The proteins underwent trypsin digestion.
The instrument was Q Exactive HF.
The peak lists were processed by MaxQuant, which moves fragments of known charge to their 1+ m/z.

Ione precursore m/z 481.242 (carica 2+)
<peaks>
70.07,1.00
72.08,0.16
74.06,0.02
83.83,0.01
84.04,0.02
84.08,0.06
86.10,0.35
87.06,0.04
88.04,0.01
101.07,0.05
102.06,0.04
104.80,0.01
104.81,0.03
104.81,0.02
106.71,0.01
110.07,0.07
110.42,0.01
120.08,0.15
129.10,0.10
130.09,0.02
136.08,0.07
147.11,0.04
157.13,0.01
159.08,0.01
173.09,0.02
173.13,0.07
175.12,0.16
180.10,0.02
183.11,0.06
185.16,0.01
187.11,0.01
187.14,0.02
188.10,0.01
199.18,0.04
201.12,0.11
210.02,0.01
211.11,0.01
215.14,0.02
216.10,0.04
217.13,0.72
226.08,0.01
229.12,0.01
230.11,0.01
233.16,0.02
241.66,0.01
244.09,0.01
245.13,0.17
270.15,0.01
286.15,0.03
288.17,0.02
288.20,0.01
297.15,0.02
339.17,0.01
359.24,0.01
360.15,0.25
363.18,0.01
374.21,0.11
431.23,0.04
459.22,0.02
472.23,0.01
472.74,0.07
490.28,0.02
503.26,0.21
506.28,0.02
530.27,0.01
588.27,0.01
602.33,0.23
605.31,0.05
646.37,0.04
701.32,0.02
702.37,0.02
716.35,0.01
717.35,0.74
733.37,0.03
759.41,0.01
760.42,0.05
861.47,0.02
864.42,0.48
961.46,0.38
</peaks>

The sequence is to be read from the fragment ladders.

Precursor neutral mass is 960.469 Da (m/z 481.242, charge state 2+).

The y series is read from the C-terminus and starts from water plus a proton (19.018):
y1 175.12: +156.10 = R
y3 374.21: +199.09 = possibly A + Q
y4 503.26: +129.05 = E
y5 602.33: +99.07 = V
y6 717.35: +115.02 = D
y7 864.42: +147.07 = F
Last y ion to MH+: 97.06 = P

From the N-terminus, the b series, with one proton (1.007) as its origin:
b2 245.13: +244.12 = possibly F + P, or L/I + M
b3 360.15: +115.02 = D
b4 459.22: +99.07 = V

What the steps support is PFDVE<199.09>R; they leave the rest open.

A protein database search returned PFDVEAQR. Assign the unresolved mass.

AQ weighs 199.096, for the gap of 199.09.
Whole peptide: calculated 960.466 Da, measured 960.469.

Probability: 99%
Marked peaks:
m/z 70.07: imm. P
m/z 72.08: imm. V
m/z 84.04: imm. E-H2O
m/z 88.04: imm. D
m/z 101.07: imm. Q
m/z 102.06: imm. E
m/z 120.08: imm. F
m/z 175.12: y1+
m/z 201.12: int VE-CO
m/z 211.11: int VE-H2O
m/z 217.13: a2+
m/z 229.12: int VE
m/z 245.13: b2+
m/z 286.15: y2-NH3+
m/z 360.15: b3+
m/z 374.21: y3+
m/z 431.23: a4+
m/z 459.22: b4+
m/z 472.23: prec-H2O++
m/z 503.26: y4+
m/z 602.33: y5+
m/z 717.35: y6+
m/z 864.42: y7+